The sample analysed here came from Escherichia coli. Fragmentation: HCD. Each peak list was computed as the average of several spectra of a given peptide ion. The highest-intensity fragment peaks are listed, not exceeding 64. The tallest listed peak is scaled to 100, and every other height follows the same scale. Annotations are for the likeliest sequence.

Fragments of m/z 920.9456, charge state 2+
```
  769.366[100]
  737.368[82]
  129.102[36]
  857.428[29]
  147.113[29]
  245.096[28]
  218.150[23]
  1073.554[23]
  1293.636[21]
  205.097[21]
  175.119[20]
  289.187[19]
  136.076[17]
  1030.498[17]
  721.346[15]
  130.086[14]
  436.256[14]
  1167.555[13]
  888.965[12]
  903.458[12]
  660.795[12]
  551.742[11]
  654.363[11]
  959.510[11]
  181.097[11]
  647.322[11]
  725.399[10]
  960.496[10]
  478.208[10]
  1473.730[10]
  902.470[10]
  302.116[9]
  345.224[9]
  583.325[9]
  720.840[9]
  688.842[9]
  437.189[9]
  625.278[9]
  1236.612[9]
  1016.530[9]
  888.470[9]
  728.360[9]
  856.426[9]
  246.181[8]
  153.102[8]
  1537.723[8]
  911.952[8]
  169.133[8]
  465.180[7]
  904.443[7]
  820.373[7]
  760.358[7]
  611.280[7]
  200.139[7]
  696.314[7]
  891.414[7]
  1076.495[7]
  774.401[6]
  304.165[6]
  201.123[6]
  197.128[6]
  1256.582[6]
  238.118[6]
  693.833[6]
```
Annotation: y1 +K 147.113, y2 +A 218.150, y3 +A 289.187, y4 +F 436.256, y5 +F 583.325, y6 +A 654.363, y7 +A 725.399, y9 +PH 959.510, y10 +G 1016.530, y11 +G 1073.554, y12 +Y 1236.612, y13 +G 1293.636, y13^2 647.322, y14^2 +M[+15.9949] 720.840, y15 +P 1537.723, y15^2 769.366, b2 +FG 205.097, b3 +V 304.165, y1-H2O 129.102, y1-NH3 130.086, y2-H2O 200.139, y2-NH3 201.123, y14-CH4SO^2 688.842, y15-CH4SO 1473.730, y15-CH4SO^2 737.368, internal VP-CO 169.133, internal VP 197.128, internal PM[+15.9949] 245.096, internal PM[+15.9949]G 302.116, internal PM[+15.9949]GY 465.180, Y immonium 136.076, y14^2 M+1 721.346
Leading candidate: FGVPM[+15.9949]GYGGPHAAFFAAK, almost certain
Mods: oxidation on M5
Chemical formula: C88H121N21O21S
Theoretical neutral mass: 1839.8767 Da
Share of listed intensity explained: 65%
Bond coverage: 15 of 17
Protein match: Glycine dehydrogenase (decarboxylating) (gcvP, P33195)
Location: 273-290
Species: Escherichia coli